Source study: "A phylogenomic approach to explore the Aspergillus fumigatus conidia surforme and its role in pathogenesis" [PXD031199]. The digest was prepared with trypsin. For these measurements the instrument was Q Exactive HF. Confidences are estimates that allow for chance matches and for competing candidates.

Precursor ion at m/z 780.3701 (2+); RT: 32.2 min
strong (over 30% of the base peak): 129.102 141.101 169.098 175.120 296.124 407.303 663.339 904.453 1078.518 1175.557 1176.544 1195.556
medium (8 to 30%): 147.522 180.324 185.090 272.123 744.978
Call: ESPAPSSPGSPYVER (confidence 90%)
Modifications: none
Monoisotopic mass: 1558.7264 Da
Mass error: -0.5 ppm
Neutral mass: 1558.726 Da
Stretches of unproven order: E1-A4, P8-S10, P11-E14
Peak assignments: 1175.557 = y11, 904.453 = y8, 175.120 = y1, 296.124 = b3-H2O, 141.101 = int(PA-CO), 663.339 = y5, 169.098 = int(PA), 1078.518 = y10, 185.090 = int(SP), 272.123 = int(PSS)